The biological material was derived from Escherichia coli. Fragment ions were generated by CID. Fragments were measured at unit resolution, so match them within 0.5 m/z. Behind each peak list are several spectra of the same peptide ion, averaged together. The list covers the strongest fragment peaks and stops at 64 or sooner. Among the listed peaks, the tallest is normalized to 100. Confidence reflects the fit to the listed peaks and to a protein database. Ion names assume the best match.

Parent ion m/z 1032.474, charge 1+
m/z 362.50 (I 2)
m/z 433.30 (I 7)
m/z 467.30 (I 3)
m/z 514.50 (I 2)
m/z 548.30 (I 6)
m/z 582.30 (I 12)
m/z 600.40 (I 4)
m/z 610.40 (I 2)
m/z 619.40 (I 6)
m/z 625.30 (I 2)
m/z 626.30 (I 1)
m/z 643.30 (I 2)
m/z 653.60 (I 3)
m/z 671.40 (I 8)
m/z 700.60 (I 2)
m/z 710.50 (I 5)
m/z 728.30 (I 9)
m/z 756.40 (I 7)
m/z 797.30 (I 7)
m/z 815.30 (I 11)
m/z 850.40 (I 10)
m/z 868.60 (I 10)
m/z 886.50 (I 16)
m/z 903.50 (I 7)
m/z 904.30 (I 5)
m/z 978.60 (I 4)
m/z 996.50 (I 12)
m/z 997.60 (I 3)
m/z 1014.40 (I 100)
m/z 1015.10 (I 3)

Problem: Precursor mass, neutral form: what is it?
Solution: (m/z − 1.00728) × 1 = 1031.467 Da.

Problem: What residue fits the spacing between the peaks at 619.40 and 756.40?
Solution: The gap comes to 137.00. The residue that fits is histidine (H), residue mass 137.06.

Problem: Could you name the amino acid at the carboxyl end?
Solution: Lysine (K).

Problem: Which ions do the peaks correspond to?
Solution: 433.30 = y5, 548.30 = y6 +D, 619.40 = y7 +A, 756.40 = y8 +H, 903.50 = y9 +F, 728.30 = b7, 815.30 = b8 +S, 467.30 = b4-H2O, 582.30 = b5-H2O, 886.50 = b9 or y9-NH3, 1014.40 = precursor-H2O

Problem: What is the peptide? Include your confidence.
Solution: EFHADAGSAK
Estimated probability: 99%

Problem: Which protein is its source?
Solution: Protease HtpX (htpX, P23894), residues 222 to 231.

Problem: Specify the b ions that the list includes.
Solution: b7 and b8.

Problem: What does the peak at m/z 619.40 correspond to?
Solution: Identity of m/z 619.40: y7 - the last 7 residues (ADAGSAK), charge 1+.

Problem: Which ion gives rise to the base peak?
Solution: Ion precursor-H2O is the peak at m/z 1014.40: the whole peptide after loss of water.